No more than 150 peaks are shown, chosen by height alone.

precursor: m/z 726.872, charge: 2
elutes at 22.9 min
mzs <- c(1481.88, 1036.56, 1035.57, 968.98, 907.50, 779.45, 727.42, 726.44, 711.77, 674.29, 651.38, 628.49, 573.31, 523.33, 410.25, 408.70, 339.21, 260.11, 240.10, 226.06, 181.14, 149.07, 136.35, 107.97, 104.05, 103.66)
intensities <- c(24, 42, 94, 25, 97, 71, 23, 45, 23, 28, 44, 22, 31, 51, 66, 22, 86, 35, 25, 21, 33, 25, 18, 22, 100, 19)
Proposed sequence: ASMQQQQQLASAR(+6.02)
Conf.: 0.99
Mods: a heavy SILAC label on R13
Formula: C51[13C]6H99N21O21S
Theoretical neutral mass: 1451.7246 Da
Intensity explained: 67%
Bonds covered: 8 of 12
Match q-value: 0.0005
Protein: Chromatin target of PRMT1 protein (CHTOP, Q9Y3Y2)
Taxon: Homo sapiens
Observed mass: 1451.729 Da
Order not fixed by the main ion series: A1-Q4, S11-A12
Annotation: [(104.05, "imm(M)"), (181.14, "y1"), (260.11, "internal MQ"), (339.21, "y3"), (410.25, "y4"), (523.33, "y5"), (573.31, "y10-H2O++"), (651.38, "y6"), (674.29, "b6"), (779.45, "y7"), (907.50, "y8"), (1035.57, "y9")]

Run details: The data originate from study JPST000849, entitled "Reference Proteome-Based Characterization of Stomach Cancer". The sample comes from Homo sapiens. Quantitative proteomic characterization of stomach (gastric) cancer cell lines using a SILAC-labelled reference proteome as an internal standard. Several gastric cancer cell lines (SNU-1, SNU-5, SNU-16, MKN-45, MKN-74) were analysed with replicates and peptide fractionation. Sample details: strain: MKN-74; material: cells; health: stomach cancer; fraction: fraction 7. Proteolytic enzyme: trypsin. The peptide ions were fragmented by HCD; the mass spectrometer was Q Exactive.